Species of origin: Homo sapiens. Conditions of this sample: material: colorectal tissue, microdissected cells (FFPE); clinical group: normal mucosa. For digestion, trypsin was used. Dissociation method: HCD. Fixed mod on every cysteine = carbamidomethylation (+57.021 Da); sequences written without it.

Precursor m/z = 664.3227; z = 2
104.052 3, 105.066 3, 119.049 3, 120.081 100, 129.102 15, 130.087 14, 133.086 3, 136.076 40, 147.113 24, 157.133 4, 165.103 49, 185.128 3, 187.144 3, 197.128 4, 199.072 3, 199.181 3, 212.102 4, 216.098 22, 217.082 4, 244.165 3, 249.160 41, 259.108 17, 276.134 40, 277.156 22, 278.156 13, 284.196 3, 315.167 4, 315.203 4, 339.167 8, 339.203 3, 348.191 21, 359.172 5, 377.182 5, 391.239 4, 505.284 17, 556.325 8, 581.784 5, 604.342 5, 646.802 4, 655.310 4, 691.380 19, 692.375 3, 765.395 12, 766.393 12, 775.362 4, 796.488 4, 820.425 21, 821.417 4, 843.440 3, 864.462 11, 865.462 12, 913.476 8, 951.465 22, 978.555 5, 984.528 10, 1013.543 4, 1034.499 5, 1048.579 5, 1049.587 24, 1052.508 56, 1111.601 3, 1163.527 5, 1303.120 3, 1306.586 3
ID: FQTMESVNLMK 0.99
Elemental formula: C57H94N14O18S2
Monoisotopic mass: 1326.6312 Da
Source protein: Platelet-activating factor acetylhydrolase 2, cytoplasmic (PAFAH2, Q99487)
Position in protein: 285-295
Organism: Homo sapiens
Residues the ladder does not order: F1-Q2
Ions assigned: {"104.052": "imm(M)", "120.081": "imm(F)", "129.102": "y1-H2O", "130.087": "y1-NH3", "147.113": "y1", "199.072": "ES-H2O internal", "217.082": "ES internal", "259.108": "b2-NH3", "276.134": "b2", "278.156": "y2", "359.172": "b3-H2O", "377.182": "b3", "391.239": "y3", "505.284": "y4", "581.784": "y10-H2O++", "604.342": "y5", "655.310": "precursor-H2O++", "691.380": "y6", "820.425": "y7", "951.465": "y8", "1034.499": "y9-H2O", "1052.508": "y9", "1163.527": "b10-H2O"}